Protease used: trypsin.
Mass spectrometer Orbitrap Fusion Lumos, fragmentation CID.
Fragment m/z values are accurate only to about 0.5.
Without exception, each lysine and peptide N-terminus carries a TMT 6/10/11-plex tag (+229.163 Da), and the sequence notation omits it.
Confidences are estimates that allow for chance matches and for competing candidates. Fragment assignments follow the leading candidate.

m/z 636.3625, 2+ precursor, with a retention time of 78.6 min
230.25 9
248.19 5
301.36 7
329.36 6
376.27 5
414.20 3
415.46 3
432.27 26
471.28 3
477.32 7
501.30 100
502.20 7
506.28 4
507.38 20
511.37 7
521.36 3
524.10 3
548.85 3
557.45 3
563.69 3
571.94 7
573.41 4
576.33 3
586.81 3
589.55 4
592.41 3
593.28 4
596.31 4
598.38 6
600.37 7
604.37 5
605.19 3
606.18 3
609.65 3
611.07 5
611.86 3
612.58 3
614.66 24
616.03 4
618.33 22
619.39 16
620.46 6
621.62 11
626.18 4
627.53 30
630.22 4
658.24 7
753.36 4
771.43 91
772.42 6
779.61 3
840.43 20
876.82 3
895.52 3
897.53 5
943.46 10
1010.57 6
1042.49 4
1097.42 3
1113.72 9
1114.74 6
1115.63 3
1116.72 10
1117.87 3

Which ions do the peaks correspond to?
b1 (329.36), y4-H2O (414.20), y4 (432.27), b3 (501.30), b3 isotope (502.20), b4-H2O (596.31), precursor-H2O++ (627.53), y7-H2O (753.36), y7 (771.43), y7 isotope (772.42), b6 (840.43), b7 (897.53), y9 (943.46), b8 (1010.57)

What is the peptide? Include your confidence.
VGDLPEGLSR (99%)

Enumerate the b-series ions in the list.
b1, b3, b6, b7 and b8.

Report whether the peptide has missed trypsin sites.
None.

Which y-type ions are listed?
y4, y7 and y9.